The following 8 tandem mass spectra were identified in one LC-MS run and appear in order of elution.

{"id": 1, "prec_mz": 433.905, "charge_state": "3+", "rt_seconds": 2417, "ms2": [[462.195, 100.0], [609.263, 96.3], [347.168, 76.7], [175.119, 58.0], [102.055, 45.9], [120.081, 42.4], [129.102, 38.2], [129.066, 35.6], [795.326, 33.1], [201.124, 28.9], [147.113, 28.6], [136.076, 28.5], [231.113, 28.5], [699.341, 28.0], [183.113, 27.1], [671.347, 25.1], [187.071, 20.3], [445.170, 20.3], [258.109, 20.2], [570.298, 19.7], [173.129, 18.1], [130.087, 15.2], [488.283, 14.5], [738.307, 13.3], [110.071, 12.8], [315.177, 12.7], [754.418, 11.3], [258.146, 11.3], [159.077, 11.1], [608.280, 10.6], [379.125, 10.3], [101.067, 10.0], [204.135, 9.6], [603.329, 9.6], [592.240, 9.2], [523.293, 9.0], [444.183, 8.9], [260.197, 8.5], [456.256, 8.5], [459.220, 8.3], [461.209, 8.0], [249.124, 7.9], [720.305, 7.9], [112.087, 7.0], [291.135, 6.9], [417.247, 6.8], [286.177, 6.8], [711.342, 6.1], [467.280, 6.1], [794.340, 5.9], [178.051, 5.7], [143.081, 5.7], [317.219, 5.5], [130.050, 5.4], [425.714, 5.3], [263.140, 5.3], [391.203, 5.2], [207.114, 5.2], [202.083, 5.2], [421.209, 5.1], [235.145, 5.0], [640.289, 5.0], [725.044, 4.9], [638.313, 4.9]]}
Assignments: 102.055 = imm E, 112.087 = imm R-NH3, 129.102 = y1-H2O, 130.087 = y1-NH3, 147.113 = y1, 258.146 = y2-NH3, 417.247 = y4, 456.256 = b4, 488.283 = y5, 570.298 = b5, 671.347 = a6, 699.341 = b6
Match: LRADNELAAAQK
P(correct): 0.90
Chemical formula: C54H94N18O19
Intensity explained: 21%
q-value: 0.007
From protein: Tektin (g.25433, A0A1B6GWJ6)
Position in protein: 229-240

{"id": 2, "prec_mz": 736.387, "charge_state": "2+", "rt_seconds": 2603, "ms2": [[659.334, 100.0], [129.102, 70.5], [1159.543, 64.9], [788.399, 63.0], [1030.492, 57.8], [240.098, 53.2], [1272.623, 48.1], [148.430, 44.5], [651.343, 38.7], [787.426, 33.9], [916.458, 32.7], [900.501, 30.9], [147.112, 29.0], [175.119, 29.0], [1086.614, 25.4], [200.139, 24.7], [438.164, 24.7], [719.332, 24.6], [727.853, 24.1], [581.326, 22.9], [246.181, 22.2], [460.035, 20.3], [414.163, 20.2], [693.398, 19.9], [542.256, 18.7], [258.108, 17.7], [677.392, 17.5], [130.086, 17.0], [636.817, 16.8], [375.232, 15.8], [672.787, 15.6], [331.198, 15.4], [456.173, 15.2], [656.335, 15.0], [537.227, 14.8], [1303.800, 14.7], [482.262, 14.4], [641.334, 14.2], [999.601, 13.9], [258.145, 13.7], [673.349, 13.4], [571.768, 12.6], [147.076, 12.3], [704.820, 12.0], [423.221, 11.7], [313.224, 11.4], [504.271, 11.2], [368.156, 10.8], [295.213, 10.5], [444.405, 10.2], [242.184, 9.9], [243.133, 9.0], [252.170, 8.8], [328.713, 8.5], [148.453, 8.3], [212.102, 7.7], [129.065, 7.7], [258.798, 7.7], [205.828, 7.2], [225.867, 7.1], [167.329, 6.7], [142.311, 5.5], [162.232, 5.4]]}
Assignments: 175.119 = y1, 200.139 = b2, 295.213 = b3-H2O, 313.224 = b3, 375.232 = y3, 504.271 = y4, 571.768 = y9-NH3++, 636.817 = y10++, 651.343 = y5, 788.399 = y6, 916.458 = y7, 1030.492 = y8, 1159.543 = y9, 1272.623 = y10
Match: AKLENQHFETVR
P(correct): 0.99
Chemical formula: C64H102N20O20
Intensity explained: 31%
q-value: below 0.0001
From protein: Tektin (g.24846, A0A1B6GLH9)
Position in protein: 285-296

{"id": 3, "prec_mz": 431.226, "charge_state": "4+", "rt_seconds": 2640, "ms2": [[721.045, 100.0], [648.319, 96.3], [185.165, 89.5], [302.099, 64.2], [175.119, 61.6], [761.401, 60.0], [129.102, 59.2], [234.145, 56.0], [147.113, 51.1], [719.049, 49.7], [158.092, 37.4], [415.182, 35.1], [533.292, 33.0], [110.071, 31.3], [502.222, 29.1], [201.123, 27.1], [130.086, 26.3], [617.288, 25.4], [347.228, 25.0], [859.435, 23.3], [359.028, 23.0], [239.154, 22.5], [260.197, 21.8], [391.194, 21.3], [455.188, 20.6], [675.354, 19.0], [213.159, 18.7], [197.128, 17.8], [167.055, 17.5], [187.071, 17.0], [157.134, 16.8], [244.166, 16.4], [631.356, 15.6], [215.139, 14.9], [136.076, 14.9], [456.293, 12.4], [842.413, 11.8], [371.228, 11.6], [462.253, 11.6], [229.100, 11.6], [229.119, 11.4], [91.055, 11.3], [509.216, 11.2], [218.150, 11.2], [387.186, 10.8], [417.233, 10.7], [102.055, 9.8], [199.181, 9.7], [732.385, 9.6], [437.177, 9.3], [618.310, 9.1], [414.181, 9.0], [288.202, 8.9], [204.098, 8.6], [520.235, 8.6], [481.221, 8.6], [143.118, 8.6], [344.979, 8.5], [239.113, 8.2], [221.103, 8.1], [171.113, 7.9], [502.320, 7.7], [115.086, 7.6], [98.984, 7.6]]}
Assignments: 110.071 = imm H, 129.102 = y1-H2O, 130.086 = y1-NH3, 147.113 = y1, 201.123 = y2-NH3, 218.150 = y2, 221.103 = b2-H2O, 239.113 = b2, 437.177 = b4-H2O, 455.188 = b4
Match: HTTDLLTQHKDDVAK
P(correct): 0.90
Chemical formula: C73H120N22O26
Intensity explained: 16%
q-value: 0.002
From protein: AAA+ ATPase domain-containing protein (g.14265, A0A1B6FTN4)
Position in protein: 417-431

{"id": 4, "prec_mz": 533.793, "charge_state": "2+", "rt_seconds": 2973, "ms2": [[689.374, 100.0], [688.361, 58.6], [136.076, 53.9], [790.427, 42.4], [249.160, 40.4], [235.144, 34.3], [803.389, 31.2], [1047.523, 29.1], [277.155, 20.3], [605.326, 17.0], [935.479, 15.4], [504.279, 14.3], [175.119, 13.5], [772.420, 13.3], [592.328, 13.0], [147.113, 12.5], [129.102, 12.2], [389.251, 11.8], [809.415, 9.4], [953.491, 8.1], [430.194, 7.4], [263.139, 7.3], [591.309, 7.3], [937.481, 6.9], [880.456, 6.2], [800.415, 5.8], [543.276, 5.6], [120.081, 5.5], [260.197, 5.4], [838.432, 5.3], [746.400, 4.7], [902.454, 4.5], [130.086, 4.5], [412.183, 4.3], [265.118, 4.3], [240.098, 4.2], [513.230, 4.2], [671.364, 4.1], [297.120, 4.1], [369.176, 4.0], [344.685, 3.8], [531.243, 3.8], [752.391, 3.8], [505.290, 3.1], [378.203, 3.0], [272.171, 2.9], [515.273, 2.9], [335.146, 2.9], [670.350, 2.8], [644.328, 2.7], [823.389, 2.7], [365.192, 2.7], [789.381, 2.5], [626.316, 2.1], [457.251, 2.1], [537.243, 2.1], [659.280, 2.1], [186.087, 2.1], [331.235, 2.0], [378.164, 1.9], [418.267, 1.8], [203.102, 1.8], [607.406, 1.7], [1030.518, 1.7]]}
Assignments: 129.102 = y1-H2O, 130.086 = y1-NH3, 136.076 = imm Y, 147.113 = y1, 249.160 = a2, 260.197 = y2, 265.118 = internal YT, 277.155 = b2, 331.235 = y3, 378.203 = b3, 418.267 = y4, 430.194 = internal PSSSA, 457.251 = b4-H2O, 505.290 = y5, 543.276 = internal PSSSAI, 592.328 = y6, 671.364 = y7-H2O, 689.374 = y7, 772.420 = y8-H2O, 789.381 = b8-H2O, 790.427 = y8, 902.454 = b9-H2O, 935.479 = y9-H2O, 953.491 = y9
Match: LYTPSSSAIK
P(correct): 0.99
Chemical formula: C48H79N11O16
Intensity explained: 53%
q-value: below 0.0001
From protein: Uncharacterized protein (g.4900, A0A1B6EZY8)
Position in protein: 83-92

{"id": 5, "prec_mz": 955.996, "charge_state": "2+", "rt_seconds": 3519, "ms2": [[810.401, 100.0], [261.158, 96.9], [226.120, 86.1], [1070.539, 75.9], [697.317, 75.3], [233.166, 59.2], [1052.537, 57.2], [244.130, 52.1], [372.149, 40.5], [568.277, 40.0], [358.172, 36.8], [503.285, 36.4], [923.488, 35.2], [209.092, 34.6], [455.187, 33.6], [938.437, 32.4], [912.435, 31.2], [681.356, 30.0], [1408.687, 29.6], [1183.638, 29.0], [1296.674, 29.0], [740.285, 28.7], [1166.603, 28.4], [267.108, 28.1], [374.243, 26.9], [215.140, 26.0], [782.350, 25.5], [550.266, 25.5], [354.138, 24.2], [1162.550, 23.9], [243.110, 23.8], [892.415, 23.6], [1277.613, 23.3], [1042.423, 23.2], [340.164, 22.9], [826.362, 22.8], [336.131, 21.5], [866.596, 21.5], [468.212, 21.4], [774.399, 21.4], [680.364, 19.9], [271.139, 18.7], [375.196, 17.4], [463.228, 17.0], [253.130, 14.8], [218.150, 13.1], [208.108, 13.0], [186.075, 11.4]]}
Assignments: 226.120 = b2-H2O, 244.130 = b2, 261.158 = y2, 340.164 = b3-H2O, 358.172 = b3, 374.243 = y3, 455.187 = internal SEHT, 468.212 = b4-H2O, 503.285 = y4, 1052.537 = y9-H2O, 1070.539 = y9, 1166.603 = y10-NH3, 1183.638 = y10, 1277.613 = b11-H2O, 1408.687 = b12
Match: DKNQELISEHTIEINK
P(correct): 0.90
Chemical formula: C81H135N23O30
Intensity explained: 40%
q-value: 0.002

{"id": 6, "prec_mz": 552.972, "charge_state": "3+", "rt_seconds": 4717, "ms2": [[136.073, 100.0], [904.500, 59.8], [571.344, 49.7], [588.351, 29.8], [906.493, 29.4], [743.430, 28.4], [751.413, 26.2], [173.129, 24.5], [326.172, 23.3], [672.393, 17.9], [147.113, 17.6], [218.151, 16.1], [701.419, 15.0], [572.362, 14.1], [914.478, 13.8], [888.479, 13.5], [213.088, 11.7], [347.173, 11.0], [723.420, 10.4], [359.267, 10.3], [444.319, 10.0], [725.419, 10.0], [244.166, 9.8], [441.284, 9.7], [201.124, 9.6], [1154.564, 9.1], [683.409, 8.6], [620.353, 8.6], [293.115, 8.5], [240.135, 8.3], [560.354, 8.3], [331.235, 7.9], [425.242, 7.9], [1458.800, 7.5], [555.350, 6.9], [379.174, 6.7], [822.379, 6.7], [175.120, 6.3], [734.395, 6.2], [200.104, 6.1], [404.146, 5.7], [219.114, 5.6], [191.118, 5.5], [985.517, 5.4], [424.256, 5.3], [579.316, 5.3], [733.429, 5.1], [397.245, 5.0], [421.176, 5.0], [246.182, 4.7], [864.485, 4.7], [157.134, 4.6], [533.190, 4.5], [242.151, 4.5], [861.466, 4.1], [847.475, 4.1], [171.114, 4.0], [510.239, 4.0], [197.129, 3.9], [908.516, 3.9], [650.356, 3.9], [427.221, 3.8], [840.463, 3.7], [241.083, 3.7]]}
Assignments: 147.113 = y1, 246.182 = y2, 326.172 = internal PDL, 347.173 = internal AQF, 359.267 = y3, 424.256 = b4-NH3, 425.242 = internal PDLV, 427.221 = internal TPDL, 441.284 = b4, 510.239 = internal AQFY, 560.354 = a5, 571.344 = y5, 588.351 = b5, 672.393 = y6, 723.420 = a6, 725.419 = y7-H2O, 734.395 = b6-NH3, 743.430 = y7, 751.413 = b6, 888.479 = y8-H2O, 906.493 = y8, 914.478 = b7, 985.517 = b8
Match: KIAQFYYATPDLVK
P(correct): 0.99
Chemical formula: C80H121N17O21
Intensity explained: 44%
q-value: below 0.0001
From protein: Multifunctional fusion protein (g.33760, A0A1B6GJ23)
Position in protein: 95-108

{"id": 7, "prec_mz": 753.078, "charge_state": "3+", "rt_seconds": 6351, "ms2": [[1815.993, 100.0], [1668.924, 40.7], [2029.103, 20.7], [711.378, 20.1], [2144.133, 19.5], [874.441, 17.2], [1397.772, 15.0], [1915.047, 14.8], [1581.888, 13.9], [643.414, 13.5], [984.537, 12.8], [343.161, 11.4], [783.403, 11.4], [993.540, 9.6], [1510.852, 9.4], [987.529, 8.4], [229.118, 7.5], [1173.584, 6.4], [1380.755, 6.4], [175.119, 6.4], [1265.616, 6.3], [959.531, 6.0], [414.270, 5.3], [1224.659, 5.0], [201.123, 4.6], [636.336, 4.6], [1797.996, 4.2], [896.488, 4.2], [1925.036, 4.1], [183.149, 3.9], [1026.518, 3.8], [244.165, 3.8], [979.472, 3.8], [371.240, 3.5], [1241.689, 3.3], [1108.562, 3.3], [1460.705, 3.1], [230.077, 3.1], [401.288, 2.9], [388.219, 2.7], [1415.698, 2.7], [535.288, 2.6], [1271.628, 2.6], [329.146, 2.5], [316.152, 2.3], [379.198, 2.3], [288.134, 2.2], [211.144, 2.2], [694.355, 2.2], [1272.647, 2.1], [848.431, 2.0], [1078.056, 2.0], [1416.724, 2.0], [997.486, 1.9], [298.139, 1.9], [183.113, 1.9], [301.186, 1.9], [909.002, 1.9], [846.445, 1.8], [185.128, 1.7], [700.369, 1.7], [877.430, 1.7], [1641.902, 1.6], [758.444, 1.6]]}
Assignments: 175.119 = y1, 185.128 = internal AL, 201.123 = a2, 229.118 = b2, 230.077 = internal DN, 329.146 = internal DNV, 343.161 = b3, 401.288 = y3, 643.414 = y5, 758.444 = y6, 984.537 = y8, 1224.659 = y10-NH3, 1241.689 = y10, 1380.755 = y12-NH3, 1397.772 = y12, 1510.852 = y13, 1581.888 = y14, 1668.924 = y15, 1797.996 = y16-H2O, 1815.993 = y16, 1915.047 = y17, 2029.103 = y18, 2144.133 = y19
Match: IDNVFSALGVTRPEDIELLR
P(correct): 0.99
Chemical formula: C100H165N27O32
Intensity explained: 65%
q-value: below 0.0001
From protein: Dynein regulatory complex protein 1 (g.11809, A0A1B6H2U9)
Position in protein: 511-530
Apparently also in the isolation window: QTRPLDYIYDPLFTFSGPK (3+), giving 244.165 = y2, 301.186 = y3, 388.219 = y4, 535.288 = y5, 636.336 = y6, 711.378 = b6, 783.403 = y7, 874.441 = b7, 896.488 = y8, 987.529 = b8, 993.540 = y9, 1108.562 = y10, 1265.616 = b10, 1271.628 = y11

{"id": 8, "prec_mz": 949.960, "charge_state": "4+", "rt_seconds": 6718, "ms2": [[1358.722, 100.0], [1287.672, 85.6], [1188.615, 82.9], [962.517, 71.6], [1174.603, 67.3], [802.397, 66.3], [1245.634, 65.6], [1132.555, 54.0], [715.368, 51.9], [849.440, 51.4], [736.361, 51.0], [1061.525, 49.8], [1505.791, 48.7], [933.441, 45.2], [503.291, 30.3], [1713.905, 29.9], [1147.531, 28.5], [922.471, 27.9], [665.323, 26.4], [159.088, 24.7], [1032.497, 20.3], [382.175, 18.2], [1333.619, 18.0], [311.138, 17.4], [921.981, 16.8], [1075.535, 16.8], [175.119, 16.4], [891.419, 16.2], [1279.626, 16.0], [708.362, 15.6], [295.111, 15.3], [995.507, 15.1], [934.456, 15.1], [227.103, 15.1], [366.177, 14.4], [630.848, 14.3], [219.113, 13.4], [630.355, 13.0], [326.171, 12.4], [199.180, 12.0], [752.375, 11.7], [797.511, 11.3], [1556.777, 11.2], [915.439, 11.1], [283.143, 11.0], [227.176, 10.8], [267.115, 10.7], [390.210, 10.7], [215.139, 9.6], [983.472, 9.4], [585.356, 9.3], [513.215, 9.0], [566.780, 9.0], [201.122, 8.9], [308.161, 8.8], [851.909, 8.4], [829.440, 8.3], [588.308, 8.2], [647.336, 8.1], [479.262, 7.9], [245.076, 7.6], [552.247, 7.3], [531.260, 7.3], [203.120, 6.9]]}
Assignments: 175.119 = y1, 326.171 = internal PDI, 390.210 = y3, 503.291 = y4, 585.356 = b5, 715.368 = y6, 797.511 = b7, 802.397 = y7, 915.439 = y8-H2O, 921.981 = b17++, 933.441 = y8, 995.507 = b18++, 1032.497 = y9, 1147.531 = y10, 1333.619 = y11, 1713.905 = b16
Match: KIETIIVKPDAGDFADEFVEDMWDVMSPDITNR
P(correct): 0.90
Chemical formula: C168H258N40O56S2
Intensity explained: 25%
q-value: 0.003
From protein: Uncharacterized protein (g.23425, A0A1B6G8Q9)
Position in protein: 123-155

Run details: The study traces how sperm conjugation evolved across arthropods and uses comparative proteomics of spermatostyles (sperm conjugate structures) from true bugs to test for molecular convergence with beetles. Spermatostyles pooled from several males were prepared in two replicate samples per species, each split into four gel slices. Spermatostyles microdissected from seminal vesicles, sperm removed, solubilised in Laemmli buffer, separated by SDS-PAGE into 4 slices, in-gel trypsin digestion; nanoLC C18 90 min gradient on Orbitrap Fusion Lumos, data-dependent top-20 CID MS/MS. The sample: organism: Cuerna striata; material: spermatostyles (pooled from several males); extract: SDS-PAGE gel slice, in-gel tryptic digest; fraction: gel slice 2. The digest was prepared with trypsin. Recorded on Orbitrap Fusion Lumos.